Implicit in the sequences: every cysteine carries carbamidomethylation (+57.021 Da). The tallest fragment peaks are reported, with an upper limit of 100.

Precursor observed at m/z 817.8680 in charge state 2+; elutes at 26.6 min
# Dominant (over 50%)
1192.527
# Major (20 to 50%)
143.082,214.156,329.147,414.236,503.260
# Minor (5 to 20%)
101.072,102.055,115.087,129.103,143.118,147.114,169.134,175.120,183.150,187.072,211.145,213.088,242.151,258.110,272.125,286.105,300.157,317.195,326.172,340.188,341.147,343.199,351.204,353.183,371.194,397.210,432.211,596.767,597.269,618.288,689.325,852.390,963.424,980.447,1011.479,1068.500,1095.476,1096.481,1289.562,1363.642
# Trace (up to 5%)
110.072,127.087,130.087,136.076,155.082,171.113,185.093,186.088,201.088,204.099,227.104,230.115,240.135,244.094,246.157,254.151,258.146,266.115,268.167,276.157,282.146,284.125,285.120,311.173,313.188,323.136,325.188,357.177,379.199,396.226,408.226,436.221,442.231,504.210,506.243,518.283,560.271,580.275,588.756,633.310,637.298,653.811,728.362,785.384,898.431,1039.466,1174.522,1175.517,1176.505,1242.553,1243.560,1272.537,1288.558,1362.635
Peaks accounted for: 101.072 (Imm-Q); 102.055 (Imm-E); 115.087 (a2); 136.076 (Imm-Y); 143.082 (b2); 143.118 (internal GL-CO); 171.113 (internal GL); 175.120 (y1); 183.150 (internal LP-CO); 185.093 (internal PD-CO); 187.072 (internal EG); 201.088 (internal AE); 211.145 (internal LP); 213.088 (internal PD); 244.094 (internal DQ); 246.157 (y2); 258.110 (internal AEG); 268.167 (internal GLP); 272.125 (b3); 282.146 (internal EGL-H2O); 300.157 (internal EGL); 317.195 (y3); 326.172 (internal LPD); 329.147 (b4); 341.147 (internal PDQ); 371.194 (internal AEGL); 397.210 (internal EGLP); 414.236 (a5); 442.231 (b5); 503.260 (y5); 504.210 (internal PDQY); 596.767 (y11++); 597.269 (y11++ 13C); 618.288 (y6); 689.325 (y7); 852.390 (y8); 963.424 (y9-NH3); 980.447 (y9); 1095.476 (y10); 1096.481 (y10 13C); 1174.522 (y11-H2O); 1175.517 (y11-H2O 13C); 1192.527 (y11); 1362.635 (y13); 1363.642 (y13 13C)
Rank 1: AAEGLPDQYADGEAAR selected as M+1 (prob. 0.90)
PTMs: none
Calculated mass: 1632.7380 Da
Bonds covered: 13 of 15
From protein: Glycine N-methyltransferase (GNMT, Q14749)
Location: 14-29
Taxon: Homo sapiens
Precursor neutral mass: 1633.721 Da (M+1 peak)

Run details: Sample: Homo sapiens. The peptide ions were fragmented by HCD.